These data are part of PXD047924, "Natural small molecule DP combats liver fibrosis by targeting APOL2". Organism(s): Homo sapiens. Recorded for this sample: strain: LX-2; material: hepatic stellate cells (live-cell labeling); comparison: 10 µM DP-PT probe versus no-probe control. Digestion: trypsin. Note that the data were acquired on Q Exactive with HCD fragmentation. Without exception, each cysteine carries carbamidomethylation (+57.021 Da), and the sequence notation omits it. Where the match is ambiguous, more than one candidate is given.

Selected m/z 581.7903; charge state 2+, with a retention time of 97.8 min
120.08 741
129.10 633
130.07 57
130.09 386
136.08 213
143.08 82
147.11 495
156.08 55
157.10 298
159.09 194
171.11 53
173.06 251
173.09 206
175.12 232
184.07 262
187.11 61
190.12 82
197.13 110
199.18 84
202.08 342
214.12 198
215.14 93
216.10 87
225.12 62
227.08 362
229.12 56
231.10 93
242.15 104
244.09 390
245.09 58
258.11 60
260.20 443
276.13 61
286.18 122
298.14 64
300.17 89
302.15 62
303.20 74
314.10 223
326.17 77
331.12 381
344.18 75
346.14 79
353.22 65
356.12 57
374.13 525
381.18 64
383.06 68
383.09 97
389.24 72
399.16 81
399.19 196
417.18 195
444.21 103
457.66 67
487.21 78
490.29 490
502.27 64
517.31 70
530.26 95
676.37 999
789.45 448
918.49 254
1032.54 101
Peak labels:
y1	147.11
y2	260.20
y3	389.24
y4	490.29
y5	676.37
y6	789.45
y7	918.49
y8	1032.54
b2	245.09
b3	374.13
b4	487.21
y1-H2O	129.10
y1-NH3	130.09
b2-H2O	227.08
b3-H2O	356.12
a3	346.14
NE-CO internal	216.10
TE internal	231.10
NE internal	244.09
LW internal	300.17
TEI-H2O internal	326.17
TEI internal	344.18
WTE-H2O internal	399.16
WTE internal	417.18
ELWT internal	530.26
imm(W)	159.09
First choice: [Carbamyl]-SNELWTEIK
How sure: 90%
Other candidates: none found
PTMs: carbamylation on the N-terminus
Chemical formula: C51H79N13O18
Explained intensity: 56%
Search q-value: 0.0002
Species: Homo sapiens